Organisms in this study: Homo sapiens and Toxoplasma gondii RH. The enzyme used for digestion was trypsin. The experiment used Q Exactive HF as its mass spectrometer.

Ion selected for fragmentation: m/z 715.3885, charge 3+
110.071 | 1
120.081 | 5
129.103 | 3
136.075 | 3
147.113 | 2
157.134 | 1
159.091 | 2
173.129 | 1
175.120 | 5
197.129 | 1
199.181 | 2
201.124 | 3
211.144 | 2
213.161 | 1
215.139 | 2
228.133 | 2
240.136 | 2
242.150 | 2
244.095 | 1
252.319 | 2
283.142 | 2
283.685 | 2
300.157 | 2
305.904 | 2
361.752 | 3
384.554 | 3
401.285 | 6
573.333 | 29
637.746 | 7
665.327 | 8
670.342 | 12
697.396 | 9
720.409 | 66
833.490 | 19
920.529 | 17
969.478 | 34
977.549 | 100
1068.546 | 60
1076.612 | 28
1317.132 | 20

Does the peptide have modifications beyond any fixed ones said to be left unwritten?
Modifications to report: none.

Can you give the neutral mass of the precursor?
(m/z − 1.00728) × 3 = 2143.144 Da.

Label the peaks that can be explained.
175.12 y1 +R, 401.29 y3 +LL, 573.33 y5 +GD, 720.41 y6 +F, 833.49 y7 +L, 920.53 y8 +S, 977.55 y9 +G, 1076.61 y10 +V, 242.15 b2 +LQ, 670.34 b5 +HQY, 969.48 b8 +LEG, 1068.55 b9 +V, 173.13 int SL-CO, 201.12 int SL, 300.16 int LEG, 110.07 immonium H, 120.08 immonium F, 136.08 immonium Y

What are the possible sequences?
LQHQYLEGVVGSLFGDLLR [99%]